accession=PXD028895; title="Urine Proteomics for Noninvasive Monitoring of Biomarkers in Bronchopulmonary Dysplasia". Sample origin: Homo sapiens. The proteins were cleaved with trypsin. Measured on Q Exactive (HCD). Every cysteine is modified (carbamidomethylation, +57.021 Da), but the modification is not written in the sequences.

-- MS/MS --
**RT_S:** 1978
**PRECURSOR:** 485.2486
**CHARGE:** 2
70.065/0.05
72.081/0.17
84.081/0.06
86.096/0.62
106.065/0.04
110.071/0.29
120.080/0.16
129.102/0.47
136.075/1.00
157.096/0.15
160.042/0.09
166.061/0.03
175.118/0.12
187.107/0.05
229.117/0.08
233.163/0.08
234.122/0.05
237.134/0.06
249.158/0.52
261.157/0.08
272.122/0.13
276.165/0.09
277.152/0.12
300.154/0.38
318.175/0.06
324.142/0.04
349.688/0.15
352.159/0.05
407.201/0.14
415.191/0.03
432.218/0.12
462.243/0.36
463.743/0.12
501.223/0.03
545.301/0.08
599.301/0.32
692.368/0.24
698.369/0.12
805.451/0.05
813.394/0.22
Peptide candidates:
- (+43.01)-IDVHWTR (85%)
- another sequence or form (15%)
Modifications: carbamylation on the N-terminus
Chemical formula: C43H64N14O12
Theoretical neutral mass: 968.4828 Da
Precursor mass error: -0.2 ppm
Matched intensity: 55%
Bonds covered: 6 of 6
Neutral mass: 968.483 Da
Interpreted peaks:
72.081  immonium V
86.096  immonium L/I
110.071  immonium H
129.102  a1
157.096  b1
175.118  y1
237.134  VH internal
272.122  b2
276.165  y2
300.154  y4++
324.142  HW internal
349.688  y5++
352.159  DVH internal
407.201  y6++
462.243  y3
599.301  y4
698.369  y5
813.394  y6